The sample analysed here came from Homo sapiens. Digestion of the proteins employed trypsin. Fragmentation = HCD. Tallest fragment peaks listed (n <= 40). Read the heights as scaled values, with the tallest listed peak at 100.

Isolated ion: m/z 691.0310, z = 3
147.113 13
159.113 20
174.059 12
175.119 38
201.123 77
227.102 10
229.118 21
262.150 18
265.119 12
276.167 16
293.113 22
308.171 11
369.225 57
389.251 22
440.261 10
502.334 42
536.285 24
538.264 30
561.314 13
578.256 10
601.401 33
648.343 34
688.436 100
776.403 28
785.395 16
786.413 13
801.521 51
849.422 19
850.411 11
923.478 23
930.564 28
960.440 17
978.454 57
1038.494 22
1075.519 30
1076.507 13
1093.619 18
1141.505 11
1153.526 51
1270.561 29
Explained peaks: y6 at 688.44, IS internal at 201.12, b9 at 978.45, y7 at 801.52, y4 at 502.33, y1 at 175.12, y5 at 601.40, b11 at 1270.56, y8 at 930.56, b5 at 536.29, EY internal at 293.11, y3 at 389.25, LD internal at 229.12, y9 at 1093.62, b9-H2O at 960.44, y2 at 276.17, EY-CO internal at 265.12, b3 at 308.17, b10 at 1141.51
Sequence: IGHLDPDTEYEISVLLTR
Probability correct: 0.99
Formula: C92H147N23O31
Theoretical neutral mass: 2070.0633 Da
Precursor error: +3.8 ppm